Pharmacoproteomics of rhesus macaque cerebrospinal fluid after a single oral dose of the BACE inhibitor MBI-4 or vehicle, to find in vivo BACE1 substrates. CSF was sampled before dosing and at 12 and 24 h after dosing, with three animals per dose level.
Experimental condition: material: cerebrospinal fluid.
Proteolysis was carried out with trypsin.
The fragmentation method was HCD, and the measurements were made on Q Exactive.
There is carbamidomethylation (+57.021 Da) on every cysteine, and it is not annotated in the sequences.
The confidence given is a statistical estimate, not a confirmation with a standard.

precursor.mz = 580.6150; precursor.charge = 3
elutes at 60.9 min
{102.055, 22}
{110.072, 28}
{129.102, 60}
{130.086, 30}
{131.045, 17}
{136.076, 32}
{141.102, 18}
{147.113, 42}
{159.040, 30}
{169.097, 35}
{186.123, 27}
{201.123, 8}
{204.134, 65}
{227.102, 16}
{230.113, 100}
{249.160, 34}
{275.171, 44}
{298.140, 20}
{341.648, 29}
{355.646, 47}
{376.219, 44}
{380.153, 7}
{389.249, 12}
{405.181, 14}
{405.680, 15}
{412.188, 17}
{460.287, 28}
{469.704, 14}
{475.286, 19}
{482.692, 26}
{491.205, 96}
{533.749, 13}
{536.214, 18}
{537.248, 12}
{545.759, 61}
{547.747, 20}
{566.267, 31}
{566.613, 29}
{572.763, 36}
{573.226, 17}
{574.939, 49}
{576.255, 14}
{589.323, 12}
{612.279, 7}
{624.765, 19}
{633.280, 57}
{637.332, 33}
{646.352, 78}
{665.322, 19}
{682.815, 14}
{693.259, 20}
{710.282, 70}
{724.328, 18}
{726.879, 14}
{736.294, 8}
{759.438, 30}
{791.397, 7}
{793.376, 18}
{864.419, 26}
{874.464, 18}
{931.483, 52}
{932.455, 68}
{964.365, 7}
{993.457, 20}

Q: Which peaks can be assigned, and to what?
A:
mz,ion
147.113,y1
204.134,y2
275.171,y3
376.219,y4
475.286,y5
589.323,y6
646.352,y7
759.438,y8
874.464,y9
931.483,y10
726.879,y14^2+
791.397,y15^2+
159.040,b1
573.226,b4
710.282,b5
355.646,b5^2+
405.181,b6^2+
491.205,b8^2+
547.747,b9^2+
576.255,b10^2+
633.280,b11^2+
682.815,b12^2+
129.102,y1-18
130.086,y1-17
186.123,y2-18
693.259,b5-17
964.365,b8-17
482.692,b8-17^2+
624.765,b11-17^2+
724.328,b13-18^2+
131.045,a1
574.939,p-17^3+
201.123,int VT
230.113,int TAG
102.055,immonium E
110.072,immonium H

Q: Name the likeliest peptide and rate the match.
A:
1. (+43.01)-DEERHVGDLGNVTAGK [90%]

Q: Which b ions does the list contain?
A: b1, b4, b5, b6, b8, b9, b10, b11 and b12.

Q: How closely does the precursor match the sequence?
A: With a calculated m/z of 580.6151, the error comes to -0.2 ppm.